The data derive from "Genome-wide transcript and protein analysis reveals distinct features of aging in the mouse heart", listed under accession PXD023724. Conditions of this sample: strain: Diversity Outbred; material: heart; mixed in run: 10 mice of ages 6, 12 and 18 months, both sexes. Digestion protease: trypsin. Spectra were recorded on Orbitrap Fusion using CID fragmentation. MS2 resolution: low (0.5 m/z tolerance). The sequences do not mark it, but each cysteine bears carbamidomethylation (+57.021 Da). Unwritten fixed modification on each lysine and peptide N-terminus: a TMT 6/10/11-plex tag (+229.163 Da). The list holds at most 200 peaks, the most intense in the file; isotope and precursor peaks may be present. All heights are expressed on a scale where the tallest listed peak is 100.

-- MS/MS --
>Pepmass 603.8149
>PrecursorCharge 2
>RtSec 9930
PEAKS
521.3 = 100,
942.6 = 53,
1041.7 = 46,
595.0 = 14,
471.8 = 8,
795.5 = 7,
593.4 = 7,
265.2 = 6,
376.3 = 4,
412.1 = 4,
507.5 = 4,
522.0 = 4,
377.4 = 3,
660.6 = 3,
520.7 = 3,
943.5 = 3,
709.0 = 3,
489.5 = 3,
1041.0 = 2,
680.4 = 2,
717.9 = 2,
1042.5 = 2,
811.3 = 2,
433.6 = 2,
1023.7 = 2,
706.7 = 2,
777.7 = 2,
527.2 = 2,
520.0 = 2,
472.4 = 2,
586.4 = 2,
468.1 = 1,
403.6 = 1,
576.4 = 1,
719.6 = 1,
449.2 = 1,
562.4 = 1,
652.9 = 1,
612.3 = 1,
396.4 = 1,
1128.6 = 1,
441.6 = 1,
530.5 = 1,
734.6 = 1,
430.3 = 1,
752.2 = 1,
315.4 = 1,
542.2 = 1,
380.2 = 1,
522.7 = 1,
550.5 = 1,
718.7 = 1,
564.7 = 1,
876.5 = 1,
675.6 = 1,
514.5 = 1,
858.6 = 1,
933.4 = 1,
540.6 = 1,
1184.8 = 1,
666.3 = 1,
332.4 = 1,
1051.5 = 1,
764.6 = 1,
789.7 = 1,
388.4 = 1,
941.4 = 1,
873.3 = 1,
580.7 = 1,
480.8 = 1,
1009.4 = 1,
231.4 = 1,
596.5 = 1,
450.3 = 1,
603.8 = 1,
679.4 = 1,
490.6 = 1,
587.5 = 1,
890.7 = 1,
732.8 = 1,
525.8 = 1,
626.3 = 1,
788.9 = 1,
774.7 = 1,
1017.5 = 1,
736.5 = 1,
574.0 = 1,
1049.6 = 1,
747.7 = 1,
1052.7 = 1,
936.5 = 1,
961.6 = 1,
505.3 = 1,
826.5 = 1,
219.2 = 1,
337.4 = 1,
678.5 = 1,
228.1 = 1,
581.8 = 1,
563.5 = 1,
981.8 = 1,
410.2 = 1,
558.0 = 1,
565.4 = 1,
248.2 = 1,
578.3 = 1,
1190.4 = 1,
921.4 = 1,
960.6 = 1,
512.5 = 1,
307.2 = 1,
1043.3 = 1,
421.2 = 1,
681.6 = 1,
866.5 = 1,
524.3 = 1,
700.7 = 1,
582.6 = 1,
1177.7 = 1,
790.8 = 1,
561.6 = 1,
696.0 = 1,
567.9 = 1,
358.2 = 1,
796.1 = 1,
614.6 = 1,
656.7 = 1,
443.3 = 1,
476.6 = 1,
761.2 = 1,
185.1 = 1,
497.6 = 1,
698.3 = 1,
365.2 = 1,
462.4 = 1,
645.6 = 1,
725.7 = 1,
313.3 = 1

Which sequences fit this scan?
SIYSDFVF, probability 99%

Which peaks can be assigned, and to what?
m/z 265.2: y2
m/z 593.4: b3
m/z 680.4: b4
m/z 795.5: b5
m/z 942.6: b6
m/z 1041.7: b7
m/z 595.0: prec-H2O 2+
m/z 943.5: b6 13C
m/z 1042.5: b7 13C

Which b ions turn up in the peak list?
b3, b4, b5, b6 and b7.

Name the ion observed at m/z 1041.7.
The signal at m/z 1041.7 is annotated b7: the first 7 residues (SIYSDFV), charge 1+.